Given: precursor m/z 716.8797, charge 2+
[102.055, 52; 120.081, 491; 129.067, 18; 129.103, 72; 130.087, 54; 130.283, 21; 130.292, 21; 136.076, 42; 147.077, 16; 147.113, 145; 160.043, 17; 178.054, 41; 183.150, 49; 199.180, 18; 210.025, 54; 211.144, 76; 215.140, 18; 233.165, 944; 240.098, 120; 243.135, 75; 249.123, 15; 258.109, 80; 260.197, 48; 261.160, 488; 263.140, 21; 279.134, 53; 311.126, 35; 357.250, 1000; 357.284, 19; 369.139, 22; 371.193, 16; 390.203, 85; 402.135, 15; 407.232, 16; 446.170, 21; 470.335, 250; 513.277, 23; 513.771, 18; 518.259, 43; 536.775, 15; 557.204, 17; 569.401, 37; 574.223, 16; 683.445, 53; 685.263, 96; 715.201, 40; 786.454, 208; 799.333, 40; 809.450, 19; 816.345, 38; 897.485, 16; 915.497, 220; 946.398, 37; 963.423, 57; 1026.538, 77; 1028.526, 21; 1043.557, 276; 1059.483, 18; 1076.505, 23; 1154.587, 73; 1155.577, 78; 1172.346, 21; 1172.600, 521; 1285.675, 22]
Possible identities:
1. FLEQECNVLPLK | 99%
Modifications: none
Chemical formula: C65H105N15O19S
Calculated monoisotopic mass: 1431.7432 Da
Precursor mass error: +1.2 ppm
Share of listed intensity explained: 88%
Bonds covered: 11 of 11
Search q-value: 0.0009
Organism: Homo sapiens
Observed mass: 1431.745 Da
Annotated peaks: immonium E at 102.055; immonium F at 120.081; y1-H2O at 129.103; y1-NH3 at 130.087; y1 at 147.113; int. LP-CO at 183.150; int. LP at 211.144; int. LE-CO at 215.140; a2 at 233.165; int. EQ-H2O at 240.098; int. LE at 243.135; int. EQ at 258.109; y2 at 260.197; b2 at 261.160; y3 at 357.250; int. LEQ at 371.193; b3 at 390.203; int. ECNV at 446.170; y4 at 470.335; y9-H2O(2+) at 513.277; y9-NH3(2+) at 513.771; b4 at 518.259; y5 at 569.401; y6 at 683.445; y7 at 786.454; y8-H2O at 897.485; y8 at 915.497; b8-NH3 at 946.398; b8 at 963.423; y9-NH3 at 1026.538; y9 at 1043.557; b9-NH3 at 1059.483; b9 at 1076.505; y10-H2O at 1154.587; y10-NH3 at 1155.577; y10 at 1172.600; y11 at 1285.675

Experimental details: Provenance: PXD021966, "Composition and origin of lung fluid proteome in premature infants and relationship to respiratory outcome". Sample: Homo sapiens. Conditions of this sample: material: tracheal aspirate; clinical group: intubated premature infant with lung injury. The digesting enzyme was trypsin. Fragmentation by HCD; spectra measured on Q Exactive.